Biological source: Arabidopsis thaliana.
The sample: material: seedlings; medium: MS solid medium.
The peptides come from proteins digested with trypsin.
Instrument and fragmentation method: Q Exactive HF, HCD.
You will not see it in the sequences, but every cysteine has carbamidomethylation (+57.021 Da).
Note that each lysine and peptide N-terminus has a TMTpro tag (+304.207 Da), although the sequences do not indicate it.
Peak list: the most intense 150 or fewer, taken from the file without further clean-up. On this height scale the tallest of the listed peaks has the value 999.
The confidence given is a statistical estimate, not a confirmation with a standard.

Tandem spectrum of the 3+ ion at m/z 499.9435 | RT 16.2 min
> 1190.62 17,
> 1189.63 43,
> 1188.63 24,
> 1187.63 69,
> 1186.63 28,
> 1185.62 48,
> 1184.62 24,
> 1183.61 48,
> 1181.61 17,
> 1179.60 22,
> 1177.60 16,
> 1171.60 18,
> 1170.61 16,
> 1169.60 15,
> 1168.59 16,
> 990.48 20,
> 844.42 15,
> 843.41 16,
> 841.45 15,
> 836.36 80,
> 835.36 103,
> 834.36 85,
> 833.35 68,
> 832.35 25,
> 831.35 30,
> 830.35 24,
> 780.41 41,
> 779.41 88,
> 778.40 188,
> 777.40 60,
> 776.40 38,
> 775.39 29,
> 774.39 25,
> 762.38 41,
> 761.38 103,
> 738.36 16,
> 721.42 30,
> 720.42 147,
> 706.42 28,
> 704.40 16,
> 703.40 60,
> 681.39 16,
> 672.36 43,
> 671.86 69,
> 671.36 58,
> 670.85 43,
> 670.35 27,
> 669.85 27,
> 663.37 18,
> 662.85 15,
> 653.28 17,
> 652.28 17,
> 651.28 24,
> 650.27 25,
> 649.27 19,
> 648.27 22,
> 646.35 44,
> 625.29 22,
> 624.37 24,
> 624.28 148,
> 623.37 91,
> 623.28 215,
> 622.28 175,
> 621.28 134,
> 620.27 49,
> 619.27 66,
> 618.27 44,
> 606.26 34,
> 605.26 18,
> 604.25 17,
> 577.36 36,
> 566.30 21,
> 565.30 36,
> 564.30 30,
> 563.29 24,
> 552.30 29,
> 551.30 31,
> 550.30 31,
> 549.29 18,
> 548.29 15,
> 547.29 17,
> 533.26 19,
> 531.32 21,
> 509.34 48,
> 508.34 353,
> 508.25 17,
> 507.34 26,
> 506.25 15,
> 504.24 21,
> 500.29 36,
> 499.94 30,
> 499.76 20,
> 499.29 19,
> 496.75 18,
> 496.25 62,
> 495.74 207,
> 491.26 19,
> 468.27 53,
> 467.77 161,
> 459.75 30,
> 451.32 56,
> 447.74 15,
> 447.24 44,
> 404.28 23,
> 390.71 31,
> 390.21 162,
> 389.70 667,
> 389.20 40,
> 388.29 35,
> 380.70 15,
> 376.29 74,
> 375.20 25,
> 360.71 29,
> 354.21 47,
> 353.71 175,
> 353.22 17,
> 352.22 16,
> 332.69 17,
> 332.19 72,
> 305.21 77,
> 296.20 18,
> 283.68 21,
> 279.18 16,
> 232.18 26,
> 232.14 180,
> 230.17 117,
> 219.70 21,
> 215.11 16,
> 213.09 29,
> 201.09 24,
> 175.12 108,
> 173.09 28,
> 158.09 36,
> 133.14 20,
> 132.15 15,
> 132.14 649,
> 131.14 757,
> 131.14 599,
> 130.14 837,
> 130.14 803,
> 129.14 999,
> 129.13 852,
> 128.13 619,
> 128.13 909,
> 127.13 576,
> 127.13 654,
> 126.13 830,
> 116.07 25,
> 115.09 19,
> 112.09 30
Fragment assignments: 112.09 (imm. R-NH3) | 126.13 (reporter ion) | 127.13 (reporter ion) | 127.13 (reporter ion) | 128.13 (reporter ion) | 128.13 (reporter ion) | 129.13 (reporter ion) | 129.14 (reporter ion) | 130.14 (reporter ion) | 130.14 (reporter ion) | 131.14 (reporter ion) | 131.14 (reporter ion) | 132.14 (reporter ion) | 132.15 (reporter ion) | 133.14 (reporter ion) | 305.21 (intact tag) | 332.19 (b3++) | 332.69 (b3++ isotope) | 360.71 (y4++) | 380.70 (b4-H2O++) | 389.70 (b4++) | 390.21 (b4++ isotope) | 390.71 (b4++ 2nd isotope) | 451.32 (y1) | 495.74 (b6++) | 496.25 (b6++ isotope) | 496.75 (b6++ 2nd isotope) | 499.94 (prec+++) | 508.34 (y2) | 509.34 (y2 isotope) | 531.32 (b2-NH3) | 623.37 (y3) | 646.35 (b3-NH3) | 663.37 (b3) | 703.40 (y4-NH3) | 704.40 (y4-NH3 isotope) | 720.42 (y4) | 721.42 (y4 isotope) | 761.38 (b4-NH3) | 762.38 (b4-NH3 isotope) | 778.40 (b4) | 779.41 (b4 isotope) | 780.41 (b4 2nd isotope) | 990.48 (b6)
Match: SRDDPN[+0.9840]GK (0.99)
Modifications: deamidation on N6; Calculated mass: 1496.8080 Da; Mass error: +0.4 ppm; Matched intensity: 73%; Residues the ladder does not order: S1-D3